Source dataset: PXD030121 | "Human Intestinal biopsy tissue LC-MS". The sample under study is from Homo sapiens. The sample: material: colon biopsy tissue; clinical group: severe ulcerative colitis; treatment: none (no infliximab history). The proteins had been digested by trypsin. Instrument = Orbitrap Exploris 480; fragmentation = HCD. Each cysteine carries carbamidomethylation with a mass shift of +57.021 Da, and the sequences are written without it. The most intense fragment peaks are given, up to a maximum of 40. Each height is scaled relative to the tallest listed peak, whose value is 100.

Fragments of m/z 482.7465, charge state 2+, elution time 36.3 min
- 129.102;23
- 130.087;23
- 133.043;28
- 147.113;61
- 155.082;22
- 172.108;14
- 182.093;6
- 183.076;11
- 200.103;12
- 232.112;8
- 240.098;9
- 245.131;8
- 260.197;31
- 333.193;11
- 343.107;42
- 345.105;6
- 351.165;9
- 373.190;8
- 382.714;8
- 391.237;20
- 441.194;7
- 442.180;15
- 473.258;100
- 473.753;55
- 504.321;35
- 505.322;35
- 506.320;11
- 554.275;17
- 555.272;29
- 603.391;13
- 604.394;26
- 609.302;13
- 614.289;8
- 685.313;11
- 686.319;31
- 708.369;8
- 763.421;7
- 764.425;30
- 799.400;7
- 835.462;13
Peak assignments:
mz,ion
147.113,y1
333.193,y2
609.302,y4
708.369,y5
129.102,y1-H2O
130.087,y1-NH3
240.098,b2-NH3
614.289,b5-H2O
Top hit: QQVFEWK
Confidence: almost certain
Mods: none; Theoretical neutral mass: 963.4814 Da; Precursor error: -3.1 ppm; Bond coverage: 4 of 6; Protein match: Alpha-L-iduronidase (IDUA, P35475); Protein positions: 147-153; Protein's organism: Homo sapiens; Precursor neutral mass: 963.478 Da; Stretches of unproven order: F4-E5
Likely interfering peptide: QACVLMIK (2+, m/z 481.76): b2 200.103, y2 260.197, y3 391.237, y4 504.321, y5 603.391, y6 763.421